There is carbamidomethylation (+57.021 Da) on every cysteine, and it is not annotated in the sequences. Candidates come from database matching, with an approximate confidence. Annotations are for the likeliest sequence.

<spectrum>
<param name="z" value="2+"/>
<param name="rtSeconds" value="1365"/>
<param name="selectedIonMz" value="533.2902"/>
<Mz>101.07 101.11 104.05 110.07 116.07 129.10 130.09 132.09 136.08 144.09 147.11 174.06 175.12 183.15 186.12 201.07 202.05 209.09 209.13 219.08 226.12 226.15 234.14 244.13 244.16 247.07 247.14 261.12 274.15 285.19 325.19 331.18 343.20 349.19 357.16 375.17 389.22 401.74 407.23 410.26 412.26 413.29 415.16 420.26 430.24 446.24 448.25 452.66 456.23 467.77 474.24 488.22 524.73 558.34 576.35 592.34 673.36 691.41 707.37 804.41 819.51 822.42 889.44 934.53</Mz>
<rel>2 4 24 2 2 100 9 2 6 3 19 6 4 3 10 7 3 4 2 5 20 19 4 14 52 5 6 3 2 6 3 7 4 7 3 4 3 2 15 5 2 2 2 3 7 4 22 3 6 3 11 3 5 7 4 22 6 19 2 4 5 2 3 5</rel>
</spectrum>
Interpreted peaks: 147.11 = y1, 244.16 = y2, 407.23 = y3, 592.34 = y5, 691.41 = y6, 819.51 = y7, 410.26 = y7^2+, 934.53 = y8, 467.77 = y8^2+, 247.07 = b2, 375.17 = b3, 474.24 = b4, 822.42 = b7, 129.10 = y1-H2O, 130.09 = y1-NH3, 226.15 = y2-H2O, 389.22 = y3-H2O, 401.74 = y7-NH3^2+, 357.16 = b3-H2O, 456.23 = b4-H2O, 804.41 = b7-H2O, 219.08 = a2, 446.24 = a4, 186.12 = int GK, 244.13 = int DK, 261.12 = int YP, 285.19 = int KVG, 343.20 = int DKV, 349.19 = int GKY, 413.29 = int KVGK, 448.25 = int VGKY, 101.11 = imm(K), 104.05 = imm(M), 136.08 = imm(Y)
Possible sequences:
1) MDKVGKYPK (prob. 99%)
Modifications: none
Molecular formula: C48H80N12O13S
Calculated monoisotopic mass: 1064.5689 Da
Precursor error: -2.8 ppm
Explained intensity: 77%

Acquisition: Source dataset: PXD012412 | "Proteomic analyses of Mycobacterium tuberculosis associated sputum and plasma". The study's record names Mycobacterium tuberculosis and Homo sapiens. Experimental condition: material: blood plasma; extract: FASP tryptic digest. Peptides were generated by digestion with trypsin. Instrument and fragmentation method: Q Exactive, HCD.